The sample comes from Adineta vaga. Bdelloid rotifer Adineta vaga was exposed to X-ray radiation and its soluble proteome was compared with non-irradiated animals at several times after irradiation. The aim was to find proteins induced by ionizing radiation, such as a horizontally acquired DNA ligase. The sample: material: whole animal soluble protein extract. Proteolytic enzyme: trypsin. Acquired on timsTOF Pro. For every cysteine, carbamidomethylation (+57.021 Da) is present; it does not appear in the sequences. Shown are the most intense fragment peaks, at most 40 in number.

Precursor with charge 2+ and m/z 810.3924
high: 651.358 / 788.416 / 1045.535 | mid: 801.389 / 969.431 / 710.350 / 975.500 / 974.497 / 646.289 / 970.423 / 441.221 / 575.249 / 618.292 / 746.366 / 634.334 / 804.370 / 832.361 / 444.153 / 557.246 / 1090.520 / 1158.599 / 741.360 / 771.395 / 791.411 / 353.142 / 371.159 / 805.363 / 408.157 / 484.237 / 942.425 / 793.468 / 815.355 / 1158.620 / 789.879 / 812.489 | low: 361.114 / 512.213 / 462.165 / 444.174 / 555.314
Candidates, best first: {"EACTLAWHPIHER": 0.99}
Molecular formula: C71H106N22O20S
Bond coverage: 8 of 12
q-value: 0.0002
Precursor neutral mass: 1618.770 Da
Peaks accounted for:
361.114 → b3
441.221 → y3
444.153 → b4-18
462.165 → b4
557.246 → b5-18
575.249 → b5
618.292 → a6
634.334 → y5-17
646.289 → b6
651.358 → y5
710.350 → y11^2
771.395 → y6-17
788.416 → y6
801.389 → prec-18^2
804.370 → a7
832.361 → b7
969.431 → b8
974.497 → y7
975.500 → y7 iso1
1045.535 → y8
1158.620 → y9